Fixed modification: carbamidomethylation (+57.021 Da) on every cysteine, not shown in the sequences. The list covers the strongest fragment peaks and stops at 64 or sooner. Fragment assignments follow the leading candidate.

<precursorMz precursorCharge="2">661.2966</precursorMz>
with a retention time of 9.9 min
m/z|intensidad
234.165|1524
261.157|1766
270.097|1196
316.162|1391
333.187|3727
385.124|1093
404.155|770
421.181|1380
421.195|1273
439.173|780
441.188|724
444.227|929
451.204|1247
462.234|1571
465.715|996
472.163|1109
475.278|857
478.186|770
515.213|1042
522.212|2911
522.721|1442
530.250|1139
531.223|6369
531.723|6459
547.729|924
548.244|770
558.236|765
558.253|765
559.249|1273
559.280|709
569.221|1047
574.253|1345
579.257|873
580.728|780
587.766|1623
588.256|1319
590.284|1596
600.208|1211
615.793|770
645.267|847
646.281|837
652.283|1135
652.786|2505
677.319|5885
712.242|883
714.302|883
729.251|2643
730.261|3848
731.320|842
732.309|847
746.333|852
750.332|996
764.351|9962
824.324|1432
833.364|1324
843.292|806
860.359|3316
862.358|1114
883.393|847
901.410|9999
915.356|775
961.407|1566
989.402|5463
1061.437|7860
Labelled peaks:
y2: 333.187
y3: 462.234
y4: 590.284
y5: 677.319
y6: 764.351
y7: 901.410
y7^2: 451.204
y8: 1061.437
y8^2: 531.223
y9^2: 587.766
b2: 261.157
b3: 421.195
b4: 558.253
b5: 645.267
b6: 732.309
b7: 860.359
b8: 989.402
b9^2: 588.256
y2-NH3: 316.162
y3-H2O: 444.227
y6-H2O: 746.333
y7-H2O: 883.393
y8-H2O^2: 522.212
y8-NH3^2: 522.721
y9-NH3^2: 579.257
b6-H2O: 714.302
a4: 530.250
a8: 961.407
p-H2O^2: 652.283
p-NH3^2: 652.786
internal CHS: 385.124
y8^2 isotope: 531.723
Peptide: FLCHSSQEWK
Posterior probability: 99%
Next best: none close
Modifications: only the fixed ones
Calculated mass: 1320.5921 Da
Error: -10.2 ppm
Explained intensity: 71%
Backbone bonds with an ion: 9 of 9
Stretches of unproven order: none

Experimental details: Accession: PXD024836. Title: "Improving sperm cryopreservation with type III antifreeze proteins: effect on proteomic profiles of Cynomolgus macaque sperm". Cleavage enzyme: trypsin. Instrument: timsTOF Pro.